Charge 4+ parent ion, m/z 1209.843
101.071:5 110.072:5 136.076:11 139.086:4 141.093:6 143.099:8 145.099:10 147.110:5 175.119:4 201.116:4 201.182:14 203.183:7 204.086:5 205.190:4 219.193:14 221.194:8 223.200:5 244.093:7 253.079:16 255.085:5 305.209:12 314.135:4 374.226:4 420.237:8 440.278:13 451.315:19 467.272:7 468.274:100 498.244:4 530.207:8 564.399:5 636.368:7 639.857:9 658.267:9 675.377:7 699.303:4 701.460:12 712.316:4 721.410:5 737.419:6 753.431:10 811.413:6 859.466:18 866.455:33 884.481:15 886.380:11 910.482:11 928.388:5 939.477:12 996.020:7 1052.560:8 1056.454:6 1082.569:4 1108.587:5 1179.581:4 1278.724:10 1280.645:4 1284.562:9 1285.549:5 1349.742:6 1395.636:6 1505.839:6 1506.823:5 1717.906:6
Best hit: [iTRAQ8plex]-YPATEPTDTDQLDIFNSDDYQLLC[Carbamidomethyl]PNGVAPVHEDHLK[iTRAQ8plex] - very likely, 90%
Mods: an iTRAQ 8-plex tag on the N-terminus, carbamidomethylation on C24 and an iTRAQ 8-plex tag on K37 | Formula: C199[13C]14H323N53[15N]2O71S | Theoretical neutral mass: 4835.3486 Da | Share of listed intensity explained: 51% | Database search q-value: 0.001 | Residues whose order the peaks leave open: P2-A3, P6-D8, Q11-N26, G27-V28, P30-V31, H32-D34
Interpreted peaks: 101.071 -> immonium Q; 110.072 -> immonium H; 136.076 -> immonium Y; 244.093 -> internal-DQ; 314.135 -> internal-PTD; 440.278 -> a1; 451.315 -> y1; 468.274 -> b1; 530.207 -> internal-PTDTD; 564.399 -> y2; 636.368 -> b3; 639.857 -> y8++; 658.267 -> internal-PTDTDQ; 675.377 -> y9++; 701.460 -> y3; 737.419 -> b4; 753.431 -> y11++; 866.455 -> b5; 1082.569 -> y6; 1179.581 -> b8; 1278.724 -> y8; 1280.645 -> b9; 1349.742 -> y9; 1395.636 -> b10; 1505.839 -> y11

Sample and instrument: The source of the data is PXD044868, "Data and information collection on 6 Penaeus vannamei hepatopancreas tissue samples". The origin of the sample is Penaeus vannamei. Digestion of the proteins employed trypsin. The mass spectrometer used for acquisition was Q Exactive HF.